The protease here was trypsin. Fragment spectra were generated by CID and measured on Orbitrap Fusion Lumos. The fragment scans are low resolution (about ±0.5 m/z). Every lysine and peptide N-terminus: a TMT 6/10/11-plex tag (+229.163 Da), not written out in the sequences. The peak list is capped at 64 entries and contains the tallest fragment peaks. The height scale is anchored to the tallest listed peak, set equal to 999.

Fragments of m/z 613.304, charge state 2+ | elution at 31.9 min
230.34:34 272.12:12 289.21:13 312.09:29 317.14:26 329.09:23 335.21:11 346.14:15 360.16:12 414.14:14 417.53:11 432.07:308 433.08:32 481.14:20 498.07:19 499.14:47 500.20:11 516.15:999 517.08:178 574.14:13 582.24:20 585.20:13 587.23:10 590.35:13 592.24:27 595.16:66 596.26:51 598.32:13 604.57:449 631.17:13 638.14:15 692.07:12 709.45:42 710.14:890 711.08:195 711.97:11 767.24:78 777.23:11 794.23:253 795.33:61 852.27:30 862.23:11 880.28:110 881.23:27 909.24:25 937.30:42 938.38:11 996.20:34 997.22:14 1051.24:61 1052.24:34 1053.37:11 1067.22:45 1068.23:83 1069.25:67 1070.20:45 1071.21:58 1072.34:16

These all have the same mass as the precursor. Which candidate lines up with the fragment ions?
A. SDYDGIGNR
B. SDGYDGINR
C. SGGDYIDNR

A, namely SDYDGIGNR. Number of matched b and y ions: 15 for A, 10 for B and 9 for C.

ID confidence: 99%
Ions assigned: 516.15: y5 | 710.14: b4 | 604.57: prec-H2O++ | 432.07: b2 | 794.23: y7 | 711.08: b4 iso1 | 517.08: y5 iso1 | 880.28: b6 | 767.24: b5 | 595.16: b3 | 1051.24: b8 | 795.33: y7 iso1 | 499.14: y5-NH3 | 937.30: b7 | 1052.24: b8 iso1 | 433.08: b2 iso1 | 852.27: a6 | 881.23: b6 iso1 | 317.14: b1 | 909.24: y8 | 329.09: y3-NH3 | 500.20: y5-NH3 iso1 | 938.38: b7 iso1